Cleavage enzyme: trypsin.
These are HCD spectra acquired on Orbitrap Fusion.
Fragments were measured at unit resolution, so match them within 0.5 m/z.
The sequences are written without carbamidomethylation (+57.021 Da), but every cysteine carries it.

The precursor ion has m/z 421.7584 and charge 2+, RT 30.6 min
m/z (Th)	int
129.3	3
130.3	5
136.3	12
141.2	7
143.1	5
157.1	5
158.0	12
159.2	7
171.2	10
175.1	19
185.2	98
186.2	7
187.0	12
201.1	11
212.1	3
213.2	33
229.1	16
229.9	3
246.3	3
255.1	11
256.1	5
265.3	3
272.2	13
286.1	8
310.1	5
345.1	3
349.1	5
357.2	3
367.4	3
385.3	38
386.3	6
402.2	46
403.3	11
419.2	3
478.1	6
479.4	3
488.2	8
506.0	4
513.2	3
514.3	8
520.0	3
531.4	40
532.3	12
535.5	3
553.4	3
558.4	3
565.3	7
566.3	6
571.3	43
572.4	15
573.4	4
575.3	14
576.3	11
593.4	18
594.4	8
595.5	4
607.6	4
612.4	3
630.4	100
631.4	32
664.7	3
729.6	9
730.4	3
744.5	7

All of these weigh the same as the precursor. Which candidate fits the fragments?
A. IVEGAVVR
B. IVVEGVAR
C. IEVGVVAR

Choice B, IVVEGVAR. Matched b and y ions by option: 4 for A, 9 for B and 4 for C.

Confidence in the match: almost certain
Interpreted peaks: 157.1: y1-H2O, 158.0: y1-NH3, 175.1: y1, 185.2: a2, 213.2: b2, 229.1: y2-NH3, 246.3: y2, 402.2: y4, 403.3: y4 iso1, 513.2: y5-H2O, 514.3: y5-NH3, 531.4: y5, 532.3: y5 iso1, 612.4: y6-H2O, 630.4: y6, 631.4: y6 iso1